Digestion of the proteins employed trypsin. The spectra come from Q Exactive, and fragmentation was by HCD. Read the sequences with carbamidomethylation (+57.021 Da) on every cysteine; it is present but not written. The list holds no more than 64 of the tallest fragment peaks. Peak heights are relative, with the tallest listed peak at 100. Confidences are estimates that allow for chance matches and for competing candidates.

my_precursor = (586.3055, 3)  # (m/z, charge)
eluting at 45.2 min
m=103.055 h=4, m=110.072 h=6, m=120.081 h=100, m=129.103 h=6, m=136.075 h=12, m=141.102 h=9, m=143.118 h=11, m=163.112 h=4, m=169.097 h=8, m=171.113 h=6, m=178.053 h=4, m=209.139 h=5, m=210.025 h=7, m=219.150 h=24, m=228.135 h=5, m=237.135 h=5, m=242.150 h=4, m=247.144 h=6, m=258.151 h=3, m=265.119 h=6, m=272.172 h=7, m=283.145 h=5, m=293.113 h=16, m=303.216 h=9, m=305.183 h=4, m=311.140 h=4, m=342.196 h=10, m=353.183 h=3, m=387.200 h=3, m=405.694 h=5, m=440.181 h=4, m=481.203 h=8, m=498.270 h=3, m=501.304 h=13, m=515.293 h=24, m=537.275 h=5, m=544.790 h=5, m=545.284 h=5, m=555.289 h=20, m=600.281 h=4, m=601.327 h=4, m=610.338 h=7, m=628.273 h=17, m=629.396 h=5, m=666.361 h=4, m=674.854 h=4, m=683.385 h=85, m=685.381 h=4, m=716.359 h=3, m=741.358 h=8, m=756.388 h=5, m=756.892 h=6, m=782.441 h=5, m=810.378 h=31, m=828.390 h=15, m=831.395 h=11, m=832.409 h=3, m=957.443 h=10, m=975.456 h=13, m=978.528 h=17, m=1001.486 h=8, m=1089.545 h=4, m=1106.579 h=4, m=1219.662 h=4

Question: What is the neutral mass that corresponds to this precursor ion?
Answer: 1755.895 Da, the result of (m/z minus 1.00728) times 3.

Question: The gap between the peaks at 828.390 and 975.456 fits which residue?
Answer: They sit 147.066 apart, and that matches phenylalanine (F) (residue mass 147.068).

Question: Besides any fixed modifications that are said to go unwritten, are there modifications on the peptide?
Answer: No, nothing to report.

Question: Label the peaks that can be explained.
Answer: 110.072: immonium H, 120.081: immonium F, 129.103: y1-H2O, 141.102: int(PA-CO), 169.097: int(PA), 209.139: a2, 219.150: int(FV-CO), 237.135: b2, 247.144: int(FV), 258.151: y4++, 303.216: y2, 342.196: y6++, 405.694: b7-H2O++, 481.203: b4, 498.270: y4-NH3, 515.293: y4, 537.275: int(PAPDR), 600.281: a5, 628.273: b5, 666.361: y6-NH3, 683.385: y6, 741.358: b6, 810.378: b7-H2O, 828.390: b7, 957.443: b8-H2O, 975.456: b8

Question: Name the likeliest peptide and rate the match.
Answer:
1. HVDEFLSFVPAPDRK, 99%

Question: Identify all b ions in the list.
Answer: b2, b4, b5, b6, b7 and b8.

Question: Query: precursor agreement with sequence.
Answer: Calculated m/z: 586.3054; error: +0.1 ppm.